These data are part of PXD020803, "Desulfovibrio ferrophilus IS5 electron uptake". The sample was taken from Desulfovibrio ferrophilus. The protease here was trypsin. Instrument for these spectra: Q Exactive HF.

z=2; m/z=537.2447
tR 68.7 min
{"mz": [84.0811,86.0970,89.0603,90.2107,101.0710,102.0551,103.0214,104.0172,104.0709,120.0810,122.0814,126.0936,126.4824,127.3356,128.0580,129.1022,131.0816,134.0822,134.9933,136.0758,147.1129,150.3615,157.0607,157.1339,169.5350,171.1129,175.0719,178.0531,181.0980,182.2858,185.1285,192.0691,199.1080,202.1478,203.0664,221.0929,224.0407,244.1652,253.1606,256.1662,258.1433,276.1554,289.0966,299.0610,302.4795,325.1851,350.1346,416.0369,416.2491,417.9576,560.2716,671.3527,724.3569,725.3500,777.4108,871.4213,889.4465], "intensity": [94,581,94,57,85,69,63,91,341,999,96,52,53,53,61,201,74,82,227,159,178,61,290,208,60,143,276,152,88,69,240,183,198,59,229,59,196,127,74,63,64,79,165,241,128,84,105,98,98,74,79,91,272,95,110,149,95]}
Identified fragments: 147.1129 [y1], 276.1554 [y2], 724.3569 [y6], 871.4213 [y7], 203.0664 [b2], 350.1346 [b3], 129.1022 [y1-H2O], 258.1433 [y2-H2O], 175.0719 [a2], 84.0811 [Imm-K-NH3], 102.0551 [Imm-E], 120.0810 [Imm-F], 136.0758 [Imm-Y]
Match: SDFGYEVEK 95%
PTMs: none
Chemical formula: C48H68N10O18
Theoretical neutral mass: 1072.4713 Da
Error: +3.3 ppm
Share of listed intensity explained: 34%
Bond coverage: 4 of 8
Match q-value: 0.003